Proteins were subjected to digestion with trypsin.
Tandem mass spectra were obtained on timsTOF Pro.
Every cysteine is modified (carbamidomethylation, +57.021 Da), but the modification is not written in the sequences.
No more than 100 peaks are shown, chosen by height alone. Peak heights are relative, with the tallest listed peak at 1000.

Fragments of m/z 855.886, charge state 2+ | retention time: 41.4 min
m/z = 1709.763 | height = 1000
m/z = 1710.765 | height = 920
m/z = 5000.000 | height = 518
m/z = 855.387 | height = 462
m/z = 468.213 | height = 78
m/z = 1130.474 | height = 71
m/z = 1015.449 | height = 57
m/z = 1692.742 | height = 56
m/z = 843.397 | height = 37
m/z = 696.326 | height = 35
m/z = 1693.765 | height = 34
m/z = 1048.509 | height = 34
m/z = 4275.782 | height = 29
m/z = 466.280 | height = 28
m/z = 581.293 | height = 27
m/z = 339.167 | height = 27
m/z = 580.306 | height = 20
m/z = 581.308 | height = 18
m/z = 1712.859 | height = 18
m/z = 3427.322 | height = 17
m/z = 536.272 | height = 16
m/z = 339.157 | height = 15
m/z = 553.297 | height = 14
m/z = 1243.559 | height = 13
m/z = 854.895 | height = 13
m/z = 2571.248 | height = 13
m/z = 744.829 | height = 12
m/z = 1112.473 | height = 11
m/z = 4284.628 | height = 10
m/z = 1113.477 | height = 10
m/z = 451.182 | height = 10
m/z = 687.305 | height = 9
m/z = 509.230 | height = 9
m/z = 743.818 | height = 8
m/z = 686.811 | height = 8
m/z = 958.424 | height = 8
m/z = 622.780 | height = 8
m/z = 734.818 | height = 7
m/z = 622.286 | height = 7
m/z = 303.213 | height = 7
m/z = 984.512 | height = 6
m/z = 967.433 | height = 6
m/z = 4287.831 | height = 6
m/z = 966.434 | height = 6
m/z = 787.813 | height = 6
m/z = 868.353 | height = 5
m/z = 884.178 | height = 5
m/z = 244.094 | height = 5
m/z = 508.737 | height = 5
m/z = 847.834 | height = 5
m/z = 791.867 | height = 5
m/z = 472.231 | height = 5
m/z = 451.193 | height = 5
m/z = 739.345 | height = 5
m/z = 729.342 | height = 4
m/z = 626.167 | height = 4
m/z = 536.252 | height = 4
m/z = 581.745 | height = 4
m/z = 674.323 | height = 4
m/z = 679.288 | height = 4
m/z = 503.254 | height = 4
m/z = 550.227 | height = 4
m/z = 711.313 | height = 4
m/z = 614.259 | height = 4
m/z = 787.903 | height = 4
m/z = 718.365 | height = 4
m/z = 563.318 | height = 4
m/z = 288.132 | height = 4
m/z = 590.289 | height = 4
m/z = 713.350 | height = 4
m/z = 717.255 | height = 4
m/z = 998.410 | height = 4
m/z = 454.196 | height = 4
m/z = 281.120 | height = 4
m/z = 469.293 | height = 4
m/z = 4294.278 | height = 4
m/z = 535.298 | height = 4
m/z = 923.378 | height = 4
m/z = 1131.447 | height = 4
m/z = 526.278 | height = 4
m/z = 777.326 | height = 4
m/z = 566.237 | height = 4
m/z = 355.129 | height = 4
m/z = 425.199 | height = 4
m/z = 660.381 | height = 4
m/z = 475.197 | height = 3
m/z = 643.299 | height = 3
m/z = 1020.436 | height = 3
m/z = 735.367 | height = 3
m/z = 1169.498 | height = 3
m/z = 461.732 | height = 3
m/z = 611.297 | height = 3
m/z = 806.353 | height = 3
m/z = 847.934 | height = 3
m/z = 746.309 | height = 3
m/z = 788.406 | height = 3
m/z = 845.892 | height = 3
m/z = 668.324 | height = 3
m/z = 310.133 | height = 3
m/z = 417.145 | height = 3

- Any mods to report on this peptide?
  Reportable modification: yes; cyclisation to pyroglutamate on the N-terminus.

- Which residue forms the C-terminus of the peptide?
  Lysine, written K.

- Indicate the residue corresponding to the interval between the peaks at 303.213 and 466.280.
  Peak-to-peak difference 163.067; matches tyrosine (Y), residue mass 163.063.

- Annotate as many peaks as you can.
  * 303.21 = y2+
* 466.28 = y3+
* 843.40 = y6+
* 958.42 = y7+
* 1243.56 = y10+
* 622.29 = y10++
* 686.81 = y11++
* 743.82 = y12++
* 339.17 = b3+
* 468.21 = b4+
* 581.29 = b5+
* 696.33 = b6+
* 1015.45 = b9+
* 1130.47 = b10+
* 734.82 = y12-H2O++
* 791.87 = y13-NH3++
* 451.18 = b4-NH3+
* 679.29 = b6-NH3+
* 998.41 = b9-NH3+
* 1112.47 = b10-H2O+
* 668.32 = a6+
* 1710.77 = precursor+
* 1113.48 = b10-H2O+ isotope

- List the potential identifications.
  - (-17.03)-QINEIDGDFDDYRK, 99%

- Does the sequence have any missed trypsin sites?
  1 in total, after R13.

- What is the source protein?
  ABC transporter domain-containing protein (IZO911_LOCUS7301, A0A813T7S3, Adineta steineri), residues 968 to 981; number of other genes with the same peptide: 6.

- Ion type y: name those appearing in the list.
  y2, y3, y6, y7, y10, y11 and y12.

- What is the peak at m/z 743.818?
  The annotation at m/z 743.818 is y12++, which stands for the last 12 residues (NEIDGDFDDYRK), charge 2+.